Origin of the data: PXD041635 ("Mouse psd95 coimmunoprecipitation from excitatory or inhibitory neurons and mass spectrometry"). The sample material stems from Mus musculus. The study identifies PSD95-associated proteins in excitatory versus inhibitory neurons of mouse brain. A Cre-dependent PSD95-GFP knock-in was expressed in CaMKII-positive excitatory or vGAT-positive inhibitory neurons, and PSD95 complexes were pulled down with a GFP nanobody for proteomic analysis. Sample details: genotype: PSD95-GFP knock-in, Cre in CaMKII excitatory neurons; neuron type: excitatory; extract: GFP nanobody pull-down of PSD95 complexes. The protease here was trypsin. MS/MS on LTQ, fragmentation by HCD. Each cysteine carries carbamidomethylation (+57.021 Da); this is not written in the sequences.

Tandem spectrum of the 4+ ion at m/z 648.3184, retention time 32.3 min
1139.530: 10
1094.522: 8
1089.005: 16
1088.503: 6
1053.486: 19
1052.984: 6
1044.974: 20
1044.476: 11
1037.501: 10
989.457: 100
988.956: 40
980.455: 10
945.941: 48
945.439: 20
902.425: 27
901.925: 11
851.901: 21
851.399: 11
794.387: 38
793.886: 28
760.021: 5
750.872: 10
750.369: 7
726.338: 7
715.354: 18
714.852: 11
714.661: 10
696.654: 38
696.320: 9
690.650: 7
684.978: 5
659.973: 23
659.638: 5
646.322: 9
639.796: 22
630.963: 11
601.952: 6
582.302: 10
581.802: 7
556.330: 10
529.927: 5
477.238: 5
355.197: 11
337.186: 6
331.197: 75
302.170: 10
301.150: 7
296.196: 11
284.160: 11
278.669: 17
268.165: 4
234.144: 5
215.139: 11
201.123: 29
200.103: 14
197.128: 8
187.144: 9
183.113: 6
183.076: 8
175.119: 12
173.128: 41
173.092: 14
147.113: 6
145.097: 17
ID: ISITAQSSTDSAHESFTAAEGPARR, firm, 99%
PTMs: none; Elemental formula: C107H172N34O41; Mass error: +1.0 ppm; Protein: Disks large-associated protein 3 (Dlgap3, Q6PFD5); Residues: 552-576; Observed mass: 2589.244 Da; Order taken from the database: I1-S2, I3-T4, S15-E20, G21-R24
Ions assigned:
1139.530: 10 unassigned
1094.522: 8 unassigned
1089.005: 16 y21²⁺ M+1
1088.503: 6 y21²⁺
1053.486: 19 unassigned
1052.984: 6 y20²⁺
1044.974: 20 y20-NH3²⁺ M+1
1044.476: 11 y20-NH3²⁺
1037.501: 10 unassigned
989.457: 100 unassigned
988.956: 40 y19²⁺
980.455: 10 unassigned
945.941: 48 unassigned
945.439: 20 y18²⁺
902.425: 27 unassigned
901.925: 11 y17²⁺
851.901: 21 y16²⁺ M+1
851.399: 11 y16²⁺
794.387: 38 y15²⁺ M+1
793.886: 28 y15²⁺
760.021: 5 unassigned
750.872: 10 y14²⁺ M+1
750.369: 7 y14²⁺
726.338: 7 unassigned
715.354: 18 y13²⁺ M+1
714.852: 11 y13²⁺
714.661: 10 unassigned
696.654: 38 unassigned
696.320: 9 unassigned
690.650: 7 unassigned
684.978: 5 unassigned
659.973: 23 unassigned
659.638: 5 y19³⁺
646.322: 9 y12²⁺
639.796: 22 unassigned
630.963: 11 unassigned
601.952: 6 unassigned
582.302: 10 unassigned
581.802: 7 y11²⁺
556.330: 10 y5
529.927: 5 unassigned
477.238: 5 unassigned
355.197: 11 unassigned
337.186: 6 unassigned
331.197: 75 unassigned
302.170: 10 int. SIT
301.150: 7 int. TAQ
296.196: 11 b3-H2O
284.160: 11 int. SIT-H2O
278.669: 17 y5²⁺
268.165: 4 unassigned
234.144: 5 unassigned
215.139: 11 unassigned
201.123: 29 b2
200.103: 14 unassigned
197.128: 8 unassigned
187.144: 9 unassigned
183.113: 6 b2-H2O
183.076: 8 unassigned
175.119: 12 y1
173.128: 41 a2
173.092: 14 unassigned
147.113: 6 unassigned
145.097: 17 unassigned